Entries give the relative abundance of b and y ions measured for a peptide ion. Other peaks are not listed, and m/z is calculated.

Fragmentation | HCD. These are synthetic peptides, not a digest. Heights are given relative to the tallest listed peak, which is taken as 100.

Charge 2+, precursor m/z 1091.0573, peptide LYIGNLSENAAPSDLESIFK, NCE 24
147.113	3	y(1)
277.155	15	b(2)
294.181	11	y(2)
390.239	3	b(3)
407.265	3	y(3)
494.297	11	y(4)
561.303	8	b(5)
623.340	4	y(5)
674.387	15	b(6)
736.424	4	y(6)
761.419	3	b(7)
890.462	4	b(8)
896.442	5	y(17)^2
938.483	1	y(8)
952.984	21	y(18)^2
1004.505	5	b(9)
1034.515	3	y(19)^2
1035.536	100	y(9)
1075.542	13	b(10)
1106.573	40	y(10)
1146.579	20	b(11)
1177.610	15	y(11)
1291.653	20	y(12)
1420.695	12	y(13)
1507.728	32	y(14)
1620.812	7	y(15)
1734.854	3	y(16)
1791.876	7	y(17)

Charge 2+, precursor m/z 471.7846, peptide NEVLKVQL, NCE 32
132.102	52	y(1)
244.093	100	b(2)
260.160	23	y(2)
342.208	13	b(6)^2
343.161	44	b(3)
456.245	9	b(4)
487.324	59	y(4)
600.408	93	y(5)
683.409	10	b(6)
699.476	50	y(6)
811.467	8	b(7)
828.519	11	y(7)

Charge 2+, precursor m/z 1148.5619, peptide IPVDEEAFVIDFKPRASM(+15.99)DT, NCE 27
211.144	15	b(2)
425.239	15	b(4)
554.282	18	b(5)
683.325	34	b(6)
754.362	41	b(7)
793.351	100	y(7)
901.430	36	b(8)
914.486	11	b(16)^2
921.446	31	y(8)
936.446	27	y(16)^2
993.959	18	y(17)^2
1000.499	74	b(9)
1031.519	15	b(18)^2
1043.494	15	y(18)^2
1068.514	92	y(9)
1089.033	65	b(19)^2
1092.020	89	y(19)^2
1113.583	32	b(10)
1183.541	68	y(10)
1228.610	44	b(11)
1296.625	87	y(11)
1375.678	14	b(12)
1395.694	43	y(12)
1503.773	21	b(13)
1542.762	41	y(13)
1613.799	18	y(14)

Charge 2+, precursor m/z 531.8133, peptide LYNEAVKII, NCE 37
132.102	18	y(1)
245.186	24	y(2)
277.155	31	b(2)
373.281	100	y(3)
391.198	10	b(3)
472.349	23	y(4)
520.240	4	b(4)
543.386	16	y(5)
672.429	8	y(6)
786.472	23	y(7)
818.441	9	b(7)
949.535	6	y(8)

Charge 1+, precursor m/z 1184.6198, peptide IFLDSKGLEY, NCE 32
261.160	100	b(2)
374.244	18	b(3)
489.271	32	b(4)
576.303	23	b(5)
609.324	56	y(5)
696.356	49	y(6)
704.398	23	b(6)
761.419	96	b(7)
811.383	24	y(7)
874.503	50	b(8)
924.467	10	y(8)
1003.546	43	b(9)
1071.536	6	y(9)

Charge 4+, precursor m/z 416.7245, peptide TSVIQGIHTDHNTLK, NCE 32
147.113	100	y(1)
189.087	86	b(2)
260.197	44	y(2)
306.677	9	y(5)^2
361.245	23	y(3)
414.714	12	y(7)^2
459.581	9	y(12)^3
475.287	23	y(4)
483.244	77	y(8)^2
539.786	7	y(9)^2
568.296	98	y(10)^2
612.346	53	y(5)
632.326	42	y(11)^2
688.868	81	y(12)^2
727.373	30	y(6)
828.421	65	y(7)
965.480	58	y(8)
1135.585	26	y(10)

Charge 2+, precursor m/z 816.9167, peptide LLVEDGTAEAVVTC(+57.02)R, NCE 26
175.119	7	y(1)
227.175	100	b(2)
326.244	29	b(3)
335.150	9	y(2)
436.197	46	y(3)
455.286	11	b(4)
535.266	49	y(4)
570.313	11	b(5)
634.334	26	y(5)
703.833	13	y(13)^2
705.371	42	y(6)
728.383	3	b(7)
799.420	12	b(8)
834.414	53	y(7)
905.451	58	y(8)
928.462	7	b(9)
999.499	4	b(10)
1006.499	19	y(9)
1063.520	57	y(10)
1098.568	4	b(11)
1178.547	55	y(11)
1307.590	59	y(12)
1406.658	22	y(13)

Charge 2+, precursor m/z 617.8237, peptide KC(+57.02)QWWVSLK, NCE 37
147.113	100	y(1)
260.197	39	y(2)
289.133	24	b(2)
347.229	89	y(3)
395.179	10	b(5)^2
417.191	10	b(3)
446.297	47	y(4)
603.271	19	b(4)
632.377	37	y(5)
789.350	27	b(5)
818.456	31	y(6)
888.419	10	b(6)
946.515	16	y(7)
975.451	8	b(7)
1088.535	5	b(8)
1106.545	29	y(8)

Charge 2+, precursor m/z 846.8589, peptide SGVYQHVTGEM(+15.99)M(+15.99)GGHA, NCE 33
145.061	4	b(2)
227.114	82	y(2)
244.129	93	b(3)
284.135	21	y(3)
341.157	31	y(4)
407.193	34	b(4)
488.192	16	y(5)
535.251	24	b(5)
579.737	26	y(11)^2
603.266	14	b(11)^2
643.766	4	y(12)^2
672.310	100	b(6)
725.298	19	y(13)^2
771.378	77	b(7)
802.335	11	b(15)^2
821.292	29	y(8)
872.426	24	b(8)
922.339	67	y(9)
929.448	4	b(9)
1021.408	32	y(10)
1058.490	23	b(10)
1158.467	33	y(11)
1205.526	16	b(11)
1466.604	3	b(14)

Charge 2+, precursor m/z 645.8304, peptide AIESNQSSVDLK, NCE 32
147.113	21	y(1)
185.128	100	b(2)
260.197	47	y(2)
314.171	16	b(3)
375.224	37	y(3)
401.203	4	b(4)
445.733	2	y(8)^2
474.292	14	y(4)
489.249	1	y(9)^2
515.246	3	b(5)
553.770	1	y(10)^2
561.324	28	y(5)
643.305	3	b(6)
648.356	54	y(6)
776.415	13	y(7)
890.458	21	y(8)
977.490	56	y(9)
1106.532	64	y(10)

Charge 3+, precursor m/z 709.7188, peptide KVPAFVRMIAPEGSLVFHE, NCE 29
148.060	4	y(1)
228.171	19	b(2)
285.119	23	y(2)
432.188	15	y(3)
507.748	19	y(9)^2
531.256	4	y(4)
543.267	2	y(10)^2
644.340	1	y(5)
731.372	2	y(6)
788.394	5	y(7)
792.914	3	y(14)^2
798.950	2	b(15)^2
848.484	2	b(16)^2
866.448	9	y(15)^2
901.967	8	y(16)^2
917.436	3	y(8)
950.493	100	y(17)^2
1000.027	7	y(18)^2
1014.489	8	y(9)
1085.526	2	y(10)

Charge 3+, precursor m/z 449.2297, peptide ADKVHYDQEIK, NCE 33
147.113	100	y(1)
187.071	30	b(2)
260.197	80	y(2)
276.150	14	b(5)^2
315.166	5	b(3)
357.682	3	b(6)^2
389.239	7	y(3)
398.198	5	y(6)^2
414.235	12	b(4)
415.196	21	b(7)^2
466.727	60	y(7)^2
479.225	19	b(8)^2
516.261	21	y(8)^2
517.298	21	y(4)
543.746	17	b(9)^2
551.294	31	b(5)
580.309	30	y(9)^2
600.288	2	b(10)^2
632.325	37	y(5)
637.822	37	y(10)^2
714.357	4	b(6)
795.388	40	y(6)
829.384	6	b(7)
932.447	28	y(7)
957.442	5	b(8)
1031.516	8	y(8)
1086.485	9	b(9)